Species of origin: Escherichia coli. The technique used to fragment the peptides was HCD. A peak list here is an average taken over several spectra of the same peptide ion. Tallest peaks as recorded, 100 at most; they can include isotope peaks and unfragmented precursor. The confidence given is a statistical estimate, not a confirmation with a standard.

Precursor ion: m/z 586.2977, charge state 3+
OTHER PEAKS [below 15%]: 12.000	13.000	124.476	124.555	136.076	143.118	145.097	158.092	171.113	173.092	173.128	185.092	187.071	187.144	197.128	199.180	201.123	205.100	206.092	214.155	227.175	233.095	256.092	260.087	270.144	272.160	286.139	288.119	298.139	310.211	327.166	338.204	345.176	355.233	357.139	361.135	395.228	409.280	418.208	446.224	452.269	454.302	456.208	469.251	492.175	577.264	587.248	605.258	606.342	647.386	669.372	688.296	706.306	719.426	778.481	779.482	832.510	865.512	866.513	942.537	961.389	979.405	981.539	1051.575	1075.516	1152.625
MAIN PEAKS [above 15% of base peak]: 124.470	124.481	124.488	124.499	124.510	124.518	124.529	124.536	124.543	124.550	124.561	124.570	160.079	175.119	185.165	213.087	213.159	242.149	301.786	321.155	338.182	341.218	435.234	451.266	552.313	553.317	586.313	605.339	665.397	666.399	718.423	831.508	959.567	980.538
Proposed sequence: MTSDGITADSLLTIYR
Posterior probability: 0.99
Close rivals: nothing close
Backbone bonds with an ion: 12 of 15; Residues whose order the peaks leave open: M1-T2, S3-G5
Labelled peaks:
ion	m/z
y_4	552.313
y_5	665.397
y_1	175.119
y_3	451.266
y_2	338.182
y_5 iso1	666.399
y_2-NH3	321.155
y_4 iso1	553.317
y_8	980.538
a_2	205.100
Y immonium	136.076
y_6	778.481
y_7	865.512
int(TAD)	288.119
b_2	233.095
b_6	605.258
int(SDG)	260.087
y_9	1051.575
y_5-H2O	647.386
a_6	577.264
y_10	1152.625
y_7 iso1	866.513
b_7-H2O	688.296
y_1-NH3	158.092
y_8 iso1	981.539
b_10-H2O	961.389
b_5	492.175
b_7	706.306
int(TSDG)	361.135
b_10	979.405
y_3 iso1	452.269
y_6 iso1	779.482
int(DGI)	286.139
int(GIT)	272.160